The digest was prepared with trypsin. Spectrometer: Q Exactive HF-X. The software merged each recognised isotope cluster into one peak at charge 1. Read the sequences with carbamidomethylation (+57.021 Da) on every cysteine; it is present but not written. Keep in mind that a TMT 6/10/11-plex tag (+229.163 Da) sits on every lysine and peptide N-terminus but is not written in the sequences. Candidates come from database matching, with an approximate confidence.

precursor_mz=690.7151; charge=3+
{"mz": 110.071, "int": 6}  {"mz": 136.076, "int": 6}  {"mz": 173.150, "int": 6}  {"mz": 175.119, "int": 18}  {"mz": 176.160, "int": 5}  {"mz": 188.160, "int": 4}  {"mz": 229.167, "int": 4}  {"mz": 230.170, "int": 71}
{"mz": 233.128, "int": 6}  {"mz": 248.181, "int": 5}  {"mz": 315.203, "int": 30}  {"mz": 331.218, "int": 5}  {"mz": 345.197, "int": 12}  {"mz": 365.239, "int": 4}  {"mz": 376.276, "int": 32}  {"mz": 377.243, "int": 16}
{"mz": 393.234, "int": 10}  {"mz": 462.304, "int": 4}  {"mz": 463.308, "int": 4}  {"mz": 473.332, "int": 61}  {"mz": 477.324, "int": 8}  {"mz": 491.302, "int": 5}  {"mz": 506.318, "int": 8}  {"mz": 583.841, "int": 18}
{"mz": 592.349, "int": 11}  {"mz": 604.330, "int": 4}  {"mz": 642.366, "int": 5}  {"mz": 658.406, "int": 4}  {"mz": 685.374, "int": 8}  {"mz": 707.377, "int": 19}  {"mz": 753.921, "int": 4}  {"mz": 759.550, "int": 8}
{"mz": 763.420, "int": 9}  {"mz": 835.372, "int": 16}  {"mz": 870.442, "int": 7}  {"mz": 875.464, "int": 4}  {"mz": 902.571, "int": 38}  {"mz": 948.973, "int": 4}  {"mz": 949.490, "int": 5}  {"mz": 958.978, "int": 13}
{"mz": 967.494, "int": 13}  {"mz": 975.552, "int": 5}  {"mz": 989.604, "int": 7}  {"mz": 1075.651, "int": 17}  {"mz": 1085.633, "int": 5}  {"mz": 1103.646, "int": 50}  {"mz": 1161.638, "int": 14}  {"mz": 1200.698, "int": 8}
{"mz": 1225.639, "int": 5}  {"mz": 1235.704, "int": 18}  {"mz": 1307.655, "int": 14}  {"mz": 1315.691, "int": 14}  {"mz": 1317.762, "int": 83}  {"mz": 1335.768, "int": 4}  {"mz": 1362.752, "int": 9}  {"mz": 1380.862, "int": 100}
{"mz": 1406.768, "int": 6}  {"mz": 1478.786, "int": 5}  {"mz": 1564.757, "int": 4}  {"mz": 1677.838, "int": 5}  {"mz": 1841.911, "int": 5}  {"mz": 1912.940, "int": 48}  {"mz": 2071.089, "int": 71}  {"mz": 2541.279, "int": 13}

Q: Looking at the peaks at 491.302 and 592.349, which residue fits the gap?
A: Subtraction gives 101.047, which matches the residue mass of threonine (T) (101.048).

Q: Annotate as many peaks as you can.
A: 376.276 -> y1 | 491.302 -> y2 | 592.349 -> y3 | 707.377 -> y4 | 870.442 -> y5 | 967.494 -> y6 | 902.571 -> b4 | 989.604 -> b5 | 1103.646 -> b6 | 1200.698 -> b7 | 1478.786 -> b9 | 949.490 -> y6-H2O | 1085.633 -> b6-H2O | 1677.838 -> b11-NH3 | 759.550 -> a3 | 1075.651 -> a6 | 136.076 -> immonium Y | 230.170 -> whole tag

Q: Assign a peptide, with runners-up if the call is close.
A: KSIDSNPYDTDK
Probability correct: 0.99

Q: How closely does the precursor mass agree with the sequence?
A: The mass error is -0.7 ppm, as the calculated m/z is 690.7156.

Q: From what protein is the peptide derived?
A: Vesicle-fusing ATPase (NSF, P46459), residues 105 to 116.

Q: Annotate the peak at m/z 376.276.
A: The signal at m/z 376.276 is annotated y1: the last residue (K), charge 1+.

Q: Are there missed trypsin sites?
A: Missed cleavage count: 1; located after K1.